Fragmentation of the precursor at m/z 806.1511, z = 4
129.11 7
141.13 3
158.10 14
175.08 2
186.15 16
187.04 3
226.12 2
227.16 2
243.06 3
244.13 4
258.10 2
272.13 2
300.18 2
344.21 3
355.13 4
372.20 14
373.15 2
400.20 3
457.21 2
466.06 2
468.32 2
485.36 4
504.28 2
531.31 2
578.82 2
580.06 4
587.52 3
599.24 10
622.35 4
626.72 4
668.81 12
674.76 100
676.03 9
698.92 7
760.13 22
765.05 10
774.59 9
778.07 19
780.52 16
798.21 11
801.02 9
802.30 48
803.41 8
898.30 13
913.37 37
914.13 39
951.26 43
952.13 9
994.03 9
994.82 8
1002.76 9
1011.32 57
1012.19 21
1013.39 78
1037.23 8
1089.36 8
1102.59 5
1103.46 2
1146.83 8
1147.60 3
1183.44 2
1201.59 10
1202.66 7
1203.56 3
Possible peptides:
* NAGEIGEMKDGVPEGTQLQAHRNPTYRPR (confidence 0.99)
Monoisotopic mass: 3220.5796 Da
Explained intensity: 71%
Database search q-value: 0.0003
Peak annotations:
129.11 7 unknown
141.13 3 unknown
158.10 14 a(2) or y(1)-NH3
175.08 2 y(1)
186.15 16 b(2)
187.04 3 unknown
226.12 2 b(3)-NH3
227.16 2 unknown
243.06 3 b(3)
244.13 4 unknown
258.10 2 unknown
272.13 2 y(2)
300.18 2 unknown
344.21 3 a(4)
355.13 4 b(4)-NH3
372.20 14 b(4)
373.15 2 b(4) M+1
400.20 3 unknown
457.21 2 unknown
466.06 2 unknown
468.32 2 b(5)-NH3
485.36 4 b(5)
504.28 2 unknown
531.31 2 unknown
578.82 2 unknown
580.06 4 unknown
587.52 3 unknown
599.24 10 y(15)+++ or y(9)++
622.35 4 unknown
626.72 4 unknown
668.81 12 unknown
674.76 100 y(17)+++
676.03 9 unknown
698.92 7 unknown
760.13 22 unknown
765.05 10 y(20)+++
774.59 9 unknown
778.07 19 unknown
780.52 16 unknown
798.21 11 unknown
801.02 9 unknown
802.30 48 b(8)
803.41 8 b(8) M+1
898.30 13 y(15)++
913.37 37 y(24)+++ or b(9)-NH3
914.13 39 b(18)++
951.26 43 y(25)+++
952.13 9 unknown
994.03 9 y(26)+++
994.82 8 unknown
1002.76 9 unknown
1011.32 57 y(17)++
1012.19 21 unknown
1013.39 78 b(20)++
1037.23 8 unknown
1089.36 8 y(19)++
1102.59 5 b(11)
1103.46 2 b(11) M+1
1146.83 8 y(20)++
1147.60 3 unknown
1183.44 2 unknown
1201.59 10 b(12)
1202.66 7 b(12) M+1
1203.56 3 unknown

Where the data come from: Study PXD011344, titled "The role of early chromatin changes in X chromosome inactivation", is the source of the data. Species: Mus musculus. Conditions of this sample: strain: TX1072 female embryonic stem cell line or derived clone; material: embryonic stem cell nuclear extract; extract: anti-FLAG immunoprecipitation, on-bead digest. The peptides result from digestion with trypsin. Recorded with HCD fragmentation (instrument: Orbitrap Fusion). Fragment tolerance: 0.5 m/z.